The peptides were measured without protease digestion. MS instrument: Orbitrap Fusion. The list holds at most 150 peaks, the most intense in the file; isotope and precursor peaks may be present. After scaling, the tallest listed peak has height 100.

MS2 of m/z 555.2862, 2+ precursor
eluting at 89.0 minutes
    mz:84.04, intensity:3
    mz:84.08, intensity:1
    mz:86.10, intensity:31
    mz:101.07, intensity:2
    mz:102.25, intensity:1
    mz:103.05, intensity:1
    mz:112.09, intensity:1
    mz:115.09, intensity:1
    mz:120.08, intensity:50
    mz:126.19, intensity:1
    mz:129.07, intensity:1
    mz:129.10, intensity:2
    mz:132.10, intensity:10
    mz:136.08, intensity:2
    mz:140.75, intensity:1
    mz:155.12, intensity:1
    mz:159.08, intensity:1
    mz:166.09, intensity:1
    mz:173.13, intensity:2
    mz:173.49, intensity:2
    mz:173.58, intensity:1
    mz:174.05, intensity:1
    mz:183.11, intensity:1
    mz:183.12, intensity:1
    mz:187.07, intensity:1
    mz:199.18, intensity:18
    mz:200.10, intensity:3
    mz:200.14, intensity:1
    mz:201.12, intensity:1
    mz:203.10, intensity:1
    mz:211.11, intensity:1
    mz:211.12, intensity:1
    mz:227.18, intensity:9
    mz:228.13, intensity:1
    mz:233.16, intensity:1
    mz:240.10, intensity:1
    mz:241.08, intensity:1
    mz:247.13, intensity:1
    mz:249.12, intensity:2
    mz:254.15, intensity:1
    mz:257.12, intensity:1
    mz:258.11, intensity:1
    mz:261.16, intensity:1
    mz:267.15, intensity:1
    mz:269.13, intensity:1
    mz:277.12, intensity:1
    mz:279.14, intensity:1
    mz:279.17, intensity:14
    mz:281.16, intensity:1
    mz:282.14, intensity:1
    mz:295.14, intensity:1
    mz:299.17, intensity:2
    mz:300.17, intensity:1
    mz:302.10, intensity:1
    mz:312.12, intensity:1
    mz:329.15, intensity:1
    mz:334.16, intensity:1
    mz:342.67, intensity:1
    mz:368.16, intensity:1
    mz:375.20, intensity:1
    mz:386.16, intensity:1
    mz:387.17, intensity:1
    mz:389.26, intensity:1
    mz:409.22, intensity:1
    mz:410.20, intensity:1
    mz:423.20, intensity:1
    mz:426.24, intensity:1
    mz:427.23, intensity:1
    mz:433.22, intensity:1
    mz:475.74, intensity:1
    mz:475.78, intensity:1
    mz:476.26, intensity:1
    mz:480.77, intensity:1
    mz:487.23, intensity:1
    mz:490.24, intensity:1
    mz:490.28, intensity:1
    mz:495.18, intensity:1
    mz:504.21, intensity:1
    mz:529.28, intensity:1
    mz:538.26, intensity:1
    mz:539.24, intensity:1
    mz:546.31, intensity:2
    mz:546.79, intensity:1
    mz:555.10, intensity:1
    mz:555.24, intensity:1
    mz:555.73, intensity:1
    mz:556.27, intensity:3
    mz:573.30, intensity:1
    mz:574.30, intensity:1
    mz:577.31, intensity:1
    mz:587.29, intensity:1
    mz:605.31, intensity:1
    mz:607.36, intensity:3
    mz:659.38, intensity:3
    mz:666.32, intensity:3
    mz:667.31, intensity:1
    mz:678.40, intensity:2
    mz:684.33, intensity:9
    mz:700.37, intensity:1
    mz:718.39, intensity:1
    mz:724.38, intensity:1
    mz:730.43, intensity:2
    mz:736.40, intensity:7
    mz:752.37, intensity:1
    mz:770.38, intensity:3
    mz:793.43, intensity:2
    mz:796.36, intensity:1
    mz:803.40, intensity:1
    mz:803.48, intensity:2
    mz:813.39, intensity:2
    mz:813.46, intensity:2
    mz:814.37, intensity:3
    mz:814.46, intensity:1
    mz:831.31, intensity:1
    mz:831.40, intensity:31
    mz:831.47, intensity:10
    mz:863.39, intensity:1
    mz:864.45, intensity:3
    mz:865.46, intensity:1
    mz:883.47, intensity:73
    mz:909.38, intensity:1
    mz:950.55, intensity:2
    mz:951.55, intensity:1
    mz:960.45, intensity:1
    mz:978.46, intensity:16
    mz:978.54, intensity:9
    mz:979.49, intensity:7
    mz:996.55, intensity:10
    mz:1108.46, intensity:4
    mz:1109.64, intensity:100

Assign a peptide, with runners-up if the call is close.
QVAQEQFFL (prob. 0.99)

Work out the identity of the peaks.
84.04  immonium E-H2O
86.10  immonium L/I
101.07  a1
120.08  immonium F
132.10  y1
200.14  a2
211.11  b2-NH3
228.13  b2
261.16  y2-H2O
279.17  y2
281.16  b3-H2O
282.14  b3-NH3
299.17  b3
300.17  b3 isotope
329.15  internal AQE
368.16  internal QEQ-H2O
386.16  internal QEQ
409.22  b4-H2O
410.20  b4-NH3
423.20  internal QFF
426.24  y3
427.23  b4
538.26  b5-H2O
539.24  b5-NH3
666.32  b6-H2O
667.31  b6-NH3
684.33  b6
813.39  b7-H2O
814.37  b7-NH3
831.40  b7
960.45  b8-H2O
978.46  b8
Looks chimeric with: LLFERATFL [z=2] - b2 227.18, y5 607.36, b5 659.38, b6 730.43, y6 736.40, b7 831.47, y7 883.47, b8 978.54, y8 996.55